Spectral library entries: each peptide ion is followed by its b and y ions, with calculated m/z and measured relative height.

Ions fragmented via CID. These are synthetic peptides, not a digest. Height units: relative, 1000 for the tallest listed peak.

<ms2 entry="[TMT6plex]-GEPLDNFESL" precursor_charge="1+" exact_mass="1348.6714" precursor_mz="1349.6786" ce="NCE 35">
<peak_list>
  <pt MZ="741.398" relInt="1000" label="b5"/>
  <pt MZ="1131.552" relInt="520" label="b8"/>
  <pt MZ="1218.584" relInt="330" label="b9"/>
  <pt MZ="1002.509" relInt="220" label="b7"/>
  <pt MZ="855.441" relInt="190" label="b6"/>
  <pt MZ="934.452" relInt="180" label="y8"/>
  <pt MZ="416.234" relInt="110" label="b2"/>
  <pt MZ="626.371" relInt="90" label="b4"/>
  <pt MZ="513.287" relInt="20" label="b3"/>
</peak_list>
</ms2>

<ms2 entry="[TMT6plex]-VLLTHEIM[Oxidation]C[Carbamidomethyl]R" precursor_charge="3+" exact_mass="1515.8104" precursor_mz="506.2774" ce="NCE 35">
<peak_list>
  <pt MZ="461.782" relInt="1000" label="b6^2+"/>
  <pt MZ="656.454" relInt="778" label="b4"/>
  <pt MZ="724.312" relInt="639" label="y5"/>
  <pt MZ="397.260" relInt="556" label="b5^2+"/>
  <pt MZ="595.269" relInt="556" label="y4"/>
  <pt MZ="431.189" relInt="500" label="y6^2+"/>
  <pt MZ="482.185" relInt="417" label="y3"/>
  <pt MZ="555.407" relInt="333" label="b3"/>
  <pt MZ="442.323" relInt="306" label="b2"/>
  <pt MZ="671.857" relInt="194" label="b9^2+"/>
  <pt MZ="591.841" relInt="167" label="b8^2+"/>
  <pt MZ="481.713" relInt="139" label="y7^2+"/>
  <pt MZ="175.119" relInt="111" label="y1"/>
  <pt MZ="518.324" relInt="111" label="b7^2+"/>
  <pt MZ="538.255" relInt="83" label="y8^2+"/>
  <pt MZ="861.371" relInt="83" label="y6"/>
  <pt MZ="329.239" relInt="56" label="b1"/>
  <pt MZ="335.150" relInt="56" label="y2"/>
  <pt MZ="594.797" relInt="56" label="y9^2+"/>
  <pt MZ="362.659" relInt="28" label="y5^2+"/>
  <pt MZ="793.513" relInt="28" label="b5"/>
</peak_list>
</ms2>

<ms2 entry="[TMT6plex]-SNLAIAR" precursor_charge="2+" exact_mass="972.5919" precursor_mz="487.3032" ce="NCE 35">
<peak_list>
  <pt MZ="615.366" relInt="1000" label="b4"/>
  <pt MZ="728.450" relInt="910" label="b5"/>
  <pt MZ="799.488" relInt="730" label="b6"/>
  <pt MZ="175.119" relInt="410" label="y1"/>
  <pt MZ="544.329" relInt="310" label="b3"/>
  <pt MZ="431.245" relInt="170" label="b2"/>
  <pt MZ="657.404" relInt="160" label="y6"/>
  <pt MZ="430.277" relInt="130" label="y4"/>
  <pt MZ="543.361" relInt="90" label="y5"/>
  <pt MZ="215.642" relInt="80" label="y4^2+"/>
  <pt MZ="317.202" relInt="70" label="b1"/>
  <pt MZ="359.240" relInt="70" label="y3"/>
  <pt MZ="246.156" relInt="50" label="y2"/>
</peak_list>
</ms2>

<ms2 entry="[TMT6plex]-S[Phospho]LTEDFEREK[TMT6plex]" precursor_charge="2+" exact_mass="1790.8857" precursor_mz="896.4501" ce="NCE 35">
<peak_list>
  <pt MZ="937.530" relInt="1000" label="y5"/>
  <pt MZ="855.370" relInt="560" label="b5"/>
  <pt MZ="708.816" relInt="450" label="b9^2+"/>
  <pt MZ="661.419" relInt="440" label="y3"/>
  <pt MZ="1052.557" relInt="360" label="y6"/>
  <pt MZ="376.276" relInt="290" label="y1"/>
  <pt MZ="641.827" relInt="180" label="y8^2+"/>
  <pt MZ="1131.481" relInt="160" label="b7"/>
  <pt MZ="698.370" relInt="140" label="y9^2+"/>
  <pt MZ="740.343" relInt="130" label="b4"/>
  <pt MZ="1181.600" relInt="130" label="y7"/>
  <pt MZ="1395.732" relInt="130" label="y9"/>
  <pt MZ="1416.625" relInt="130" label="b9"/>
  <pt MZ="1282.648" relInt="110" label="y8"/>
  <pt MZ="505.318" relInt="90" label="y2"/>
  <pt MZ="397.169" relInt="60" label="b1"/>
  <pt MZ="790.462" relInt="60" label="y4"/>
  <pt MZ="644.295" relInt="50" label="b8^2+"/>
  <pt MZ="1287.582" relInt="40" label="b8"/>
  <pt MZ="526.782" relInt="30" label="y6^2+"/>
  <pt MZ="1002.438" relInt="30" label="b6"/>
  <pt MZ="469.269" relInt="20" label="y5^2+"/>
  <pt MZ="510.253" relInt="20" label="b2"/>
  <pt MZ="611.300" relInt="20" label="b3"/>
</peak_list>
</ms2>

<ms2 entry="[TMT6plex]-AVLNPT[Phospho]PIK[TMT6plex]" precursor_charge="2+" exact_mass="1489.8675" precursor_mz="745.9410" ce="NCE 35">
<peak_list>
  <pt MZ="586.413" relInt="1000" label="y3"/>
  <pt MZ="627.403" relInt="570" label="b4"/>
  <pt MZ="301.207" relInt="190" label="b1"/>
  <pt MZ="376.276" relInt="190" label="y1"/>
  <pt MZ="864.479" relInt="160" label="y5"/>
  <pt MZ="513.360" relInt="150" label="b3"/>
  <pt MZ="400.276" relInt="110" label="b2"/>
  <pt MZ="767.427" relInt="90" label="y4"/>
  <pt MZ="724.456" relInt="70" label="b5"/>
  <pt MZ="1115.606" relInt="70" label="b8"/>
  <pt MZ="905.469" relInt="50" label="b6"/>
  <pt MZ="1091.606" relInt="40" label="y7"/>
  <pt MZ="1190.675" relInt="30" label="y8"/>
  <pt MZ="978.522" relInt="20" label="y6"/>
  <pt MZ="489.360" relInt="10" label="y2"/>
  <pt MZ="546.307" relInt="10" label="y7^2+"/>
  <pt MZ="595.841" relInt="10" label="y8^2+"/>
</peak_list>
</ms2>

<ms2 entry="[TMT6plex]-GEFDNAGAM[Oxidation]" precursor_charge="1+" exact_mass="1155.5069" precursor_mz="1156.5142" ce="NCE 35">
<peak_list>
  <pt MZ="678.330" relInt="1000" label="b4"/>
  <pt MZ="991.468" relInt="830" label="b8"/>
  <pt MZ="863.410" relInt="450" label="b6"/>
  <pt MZ="792.373" relInt="280" label="b5"/>
  <pt MZ="920.431" relInt="270" label="b7"/>
  <pt MZ="416.234" relInt="70" label="b2"/>
  <pt MZ="563.303" relInt="70" label="b3"/>
</peak_list>
</ms2>

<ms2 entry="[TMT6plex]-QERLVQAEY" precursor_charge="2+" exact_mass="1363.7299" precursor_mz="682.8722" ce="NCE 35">
<peak_list>
  <pt MZ="592.335" relInt="1000" label="b8^2+"/>
  <pt MZ="492.295" relInt="616" label="b6^2+"/>
  <pt MZ="527.814" relInt="419" label="b7^2+"/>
  <pt MZ="487.271" relInt="186" label="b2"/>
  <pt MZ="855.525" relInt="140" label="b5"/>
  <pt MZ="878.473" relInt="140" label="y7"/>
  <pt MZ="983.584" relInt="105" label="b6"/>
  <pt MZ="428.266" relInt="93" label="b5^2+"/>
  <pt MZ="643.372" relInt="93" label="b3"/>
  <pt MZ="1007.516" relInt="81" label="y8"/>
  <pt MZ="1054.621" relInt="81" label="b7"/>
  <pt MZ="358.229" relInt="58" label="b1"/>
  <pt MZ="756.457" relInt="58" label="b4"/>
  <pt MZ="378.732" relInt="47" label="b4^2+"/>
  <pt MZ="1183.663" relInt="47" label="b8"/>
  <pt MZ="510.219" relInt="35" label="y4"/>
  <pt MZ="609.288" relInt="35" label="y5"/>
  <pt MZ="311.124" relInt="23" label="y2"/>
  <pt MZ="504.261" relInt="12" label="y8^2+"/>
</peak_list>
</ms2>

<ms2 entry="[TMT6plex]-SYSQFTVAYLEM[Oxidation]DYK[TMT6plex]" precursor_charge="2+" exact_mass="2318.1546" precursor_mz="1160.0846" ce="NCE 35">
<peak_list>
  <pt MZ="539.339" relInt="1000" label="y2"/>
  <pt MZ="1113.578" relInt="625" label="b8"/>
  <pt MZ="1277.629" relInt="625" label="y8"/>
  <pt MZ="1042.541" relInt="500" label="b7"/>
  <pt MZ="1043.528" relInt="500" label="y6"/>
  <pt MZ="695.356" relInt="375" label="b4"/>
  <pt MZ="842.425" relInt="375" label="b5"/>
  <pt MZ="943.472" relInt="375" label="b6"/>
  <pt MZ="1276.641" relInt="375" label="b9"/>
  <pt MZ="376.276" relInt="250" label="y1"/>
  <pt MZ="1206.591" relInt="250" label="y7"/>
  <pt MZ="1389.725" relInt="250" label="b10"/>
  <pt MZ="1518.768" relInt="250" label="b11"/>
  <pt MZ="1780.830" relInt="250" label="b13"/>
  <pt MZ="930.444" relInt="125" label="y5"/>
  <pt MZ="1477.745" relInt="125" label="y10"/>
  <pt MZ="1943.893" relInt="125" label="b14"/>
</peak_list>
</ms2>

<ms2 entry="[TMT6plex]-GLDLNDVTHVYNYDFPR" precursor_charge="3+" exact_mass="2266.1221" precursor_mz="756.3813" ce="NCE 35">
<peak_list>
  <pt MZ="924.952" relInt="1000" label="b14^2+"/>
  <pt MZ="974.437" relInt="980" label="y7"/>
  <pt MZ="597.819" relInt="710" label="b9^2+"/>
  <pt MZ="647.354" relInt="600" label="b10^2+"/>
  <pt MZ="857.457" relInt="580" label="b6"/>
  <pt MZ="419.240" relInt="530" label="y3"/>
  <pt MZ="1057.573" relInt="420" label="b8"/>
  <pt MZ="1073.505" relInt="380" label="y8"/>
  <pt MZ="515.303" relInt="340" label="b3"/>
  <pt MZ="956.525" relInt="270" label="b7"/>
  <pt MZ="705.844" relInt="250" label="y11^2+"/>
  <pt MZ="811.373" relInt="250" label="y6"/>
  <pt MZ="728.885" relInt="240" label="b11^2+"/>
  <pt MZ="605.786" relInt="210" label="y9^2+"/>
  <pt MZ="656.309" relInt="200" label="y10^2+"/>
  <pt MZ="697.330" relInt="160" label="y5"/>
  <pt MZ="785.907" relInt="150" label="b12^2+"/>
  <pt MZ="876.921" relInt="130" label="y14^2+"/>
  <pt MZ="998.486" relInt="130" label="b15^2+"/>
  <pt MZ="1210.564" relInt="130" label="y9"/>
  <pt MZ="742.430" relInt="120" label="b5"/>
  <pt MZ="867.438" relInt="120" label="b13^2+"/>
  <pt MZ="628.387" relInt="100" label="b4"/>
  <pt MZ="820.379" relInt="80" label="y13^2+"/>
  <pt MZ="1311.612" relInt="60" label="y10"/>
  <pt MZ="534.267" relInt="50" label="y4"/>
  <pt MZ="1194.632" relInt="40" label="b9"/>
  <pt MZ="272.172" relInt="30" label="y2"/>
  <pt MZ="400.276" relInt="30" label="b2"/>
  <pt MZ="1047.012" relInt="30" label="b16^2+"/>
  <pt MZ="287.192" relInt="20" label="b1"/>
  <pt MZ="487.722" relInt="20" label="y7^2+"/>
  <pt MZ="537.256" relInt="20" label="y8^2+"/>
  <pt MZ="763.357" relInt="20" label="y12^2+"/>
  <pt MZ="1293.700" relInt="20" label="b10"/>
  <pt MZ="990.976" relInt="10" label="y16^2+"/>
</peak_list>
</ms2>

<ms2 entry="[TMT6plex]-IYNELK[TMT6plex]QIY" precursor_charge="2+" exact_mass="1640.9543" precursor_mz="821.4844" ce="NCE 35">
<peak_list>
  <pt MZ="730.948" relInt="1000" label="b8^2+"/>
  <pt MZ="674.405" relInt="750" label="b7^2+"/>
  <pt MZ="610.376" relInt="230" label="b6^2+"/>
  <pt MZ="1299.715" relInt="200" label="y8"/>
  <pt MZ="749.403" relInt="150" label="b4"/>
  <pt MZ="893.566" relInt="130" label="y5"/>
  <pt MZ="343.254" relInt="120" label="b1"/>
  <pt MZ="780.482" relInt="120" label="y4"/>
  <pt MZ="1136.651" relInt="110" label="y7"/>
  <pt MZ="862.487" relInt="80" label="b5"/>
  <pt MZ="506.318" relInt="60" label="b2"/>
  <pt MZ="620.361" relInt="50" label="b3"/>
  <pt MZ="1022.608" relInt="40" label="y6"/>
  <pt MZ="1219.745" relInt="30" label="b6"/>
</peak_list>
</ms2>

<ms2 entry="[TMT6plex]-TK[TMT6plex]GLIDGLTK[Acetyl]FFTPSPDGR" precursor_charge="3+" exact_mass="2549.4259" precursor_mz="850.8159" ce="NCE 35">
<peak_list>
  <pt MZ="543.850" relInt="1000" label="b6^2+"/>
  <pt MZ="628.305" relInt="650" label="y6"/>
  <pt MZ="764.479" relInt="480" label="b10^2+"/>
  <pt MZ="838.013" relInt="390" label="b11^2+"/>
  <pt MZ="911.548" relInt="390" label="b12^2+"/>
  <pt MZ="729.353" relInt="300" label="y7"/>
  <pt MZ="876.421" relInt="260" label="y8"/>
  <pt MZ="1023.489" relInt="260" label="y9"/>
  <pt MZ="962.071" relInt="250" label="b13^2+"/>
  <pt MZ="628.903" relInt="230" label="b8^2+"/>
  <pt MZ="1160.154" relInt="190" label="b17^2+"/>
  <pt MZ="1464.748" relInt="170" label="y13"/>
  <pt MZ="572.361" relInt="150" label="b7^2+"/>
  <pt MZ="679.426" relInt="140" label="b9^2+"/>
  <pt MZ="1294.643" relInt="130" label="y11"/>
  <pt MZ="1086.692" relInt="110" label="b6"/>
  <pt MZ="486.336" relInt="90" label="b5^2+"/>
  <pt MZ="1193.595" relInt="90" label="y10"/>
  <pt MZ="429.794" relInt="60" label="b4^2+"/>
  <pt MZ="858.581" relInt="60" label="b4"/>
  <pt MZ="1256.798" relInt="60" label="b8"/>
  <pt MZ="1357.846" relInt="50" label="b9"/>
  <pt MZ="444.220" relInt="40" label="y4"/>
  <pt MZ="1188.664" relInt="40" label="b18^2+"/>
  <pt MZ="365.180" relInt="30" label="y7^2+"/>
  <pt MZ="373.252" relInt="30" label="b3^2+"/>
  <pt MZ="688.476" relInt="30" label="b2"/>
  <pt MZ="971.665" relInt="30" label="b5"/>
  <pt MZ="1579.775" relInt="30" label="y14"/>
  <pt MZ="531.252" relInt="20" label="y5"/>
  <pt MZ="597.301" relInt="20" label="y10^2+"/>
  <pt MZ="1110.615" relInt="20" label="y18^2+"/>
  <pt MZ="1143.714" relInt="20" label="b7"/>
  <pt MZ="745.497" relInt="10" label="b3"/>
  <pt MZ="1054.114" relInt="10" label="b15^2+"/>
  <pt MZ="1527.951" relInt="10" label="b10"/>
</peak_list>
</ms2>

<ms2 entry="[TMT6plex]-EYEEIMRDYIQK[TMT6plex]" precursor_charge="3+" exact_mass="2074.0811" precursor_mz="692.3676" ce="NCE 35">
<peak_list>
  <pt MZ="648.311" relInt="1000" label="b8^2+"/>
  <pt MZ="780.482" relInt="560" label="y4"/>
  <pt MZ="858.945" relInt="510" label="y11^2+"/>
  <pt MZ="376.276" relInt="280" label="y1"/>
  <pt MZ="712.892" relInt="260" label="y9^2+"/>
  <pt MZ="504.334" relInt="250" label="y2"/>
  <pt MZ="651.319" relInt="240" label="b3"/>
  <pt MZ="893.445" relInt="220" label="b5"/>
  <pt MZ="850.414" relInt="210" label="b11^2+"/>
  <pt MZ="895.509" relInt="190" label="y5"/>
  <pt MZ="617.418" relInt="150" label="y3"/>
  <pt MZ="590.797" relInt="120" label="b7^2+"/>
  <pt MZ="359.213" relInt="110" label="b1"/>
  <pt MZ="591.829" relInt="100" label="y7^2+"/>
  <pt MZ="1024.486" relInt="90" label="b6"/>
  <pt MZ="786.384" relInt="80" label="b10^2+"/>
  <pt MZ="729.842" relInt="70" label="b9^2+"/>
  <pt MZ="777.413" relInt="70" label="y10^2+"/>
  <pt MZ="522.276" relInt="50" label="b2"/>
  <pt MZ="526.309" relInt="30" label="y6^2+"/>
  <pt MZ="1295.734" relInt="30" label="y8"/>
  <pt MZ="1571.761" relInt="20" label="b10"/>
</peak_list>
</ms2>

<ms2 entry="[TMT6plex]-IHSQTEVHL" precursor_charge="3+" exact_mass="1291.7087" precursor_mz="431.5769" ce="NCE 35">
<peak_list>
  <pt MZ="512.785" relInt="1000" label="b7^2+"/>
  <pt MZ="463.251" relInt="974" label="b6^2+"/>
  <pt MZ="480.313" relInt="711" label="b2"/>
  <pt MZ="581.314" relInt="684" label="b8^2+"/>
  <pt MZ="598.320" relInt="500" label="y5"/>
  <pt MZ="398.729" relInt="474" label="b5^2+"/>
  <pt MZ="368.229" relInt="342" label="y3"/>
  <pt MZ="407.209" relInt="237" label="y7^2+"/>
  <pt MZ="567.345" relInt="237" label="b3"/>
  <pt MZ="240.660" relInt="211" label="b2^2+"/>
  <pt MZ="284.176" relInt="211" label="b3^2+"/>
  <pt MZ="348.206" relInt="184" label="b4^2+"/>
  <pt MZ="269.161" relInt="158" label="y2"/>
  <pt MZ="343.254" relInt="158" label="b1"/>
  <pt MZ="497.272" relInt="105" label="y4"/>
  <pt MZ="249.140" relInt="79" label="y4^2+"/>
  <pt MZ="132.102" relInt="53" label="y1"/>
  <pt MZ="726.378" relInt="53" label="y6"/>
  <pt MZ="813.410" relInt="53" label="y7"/>
  <pt MZ="363.693" relInt="26" label="y6^2+"/>
  <pt MZ="695.404" relInt="26" label="b4"/>
  <pt MZ="1024.562" relInt="26" label="b7"/>
</peak_list>
</ms2>

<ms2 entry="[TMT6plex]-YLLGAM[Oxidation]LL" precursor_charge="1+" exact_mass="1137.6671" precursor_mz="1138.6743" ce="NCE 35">
<peak_list>
  <pt MZ="1007.580" relInt="1000" label="b7"/>
  <pt MZ="747.460" relInt="650" label="b5"/>
  <pt MZ="894.496" relInt="620" label="b6"/>
  <pt MZ="619.402" relInt="500" label="b3"/>
  <pt MZ="506.318" relInt="320" label="b2"/>
  <pt MZ="676.423" relInt="290" label="b4"/>
  <pt MZ="393.234" relInt="130" label="b1"/>
  <pt MZ="746.448" relInt="80" label="y7"/>
  <pt MZ="520.280" relInt="30" label="y5"/>
  <pt MZ="633.364" relInt="20" label="y6"/>
  <pt MZ="392.221" relInt="10" label="y3"/>
</peak_list>
</ms2>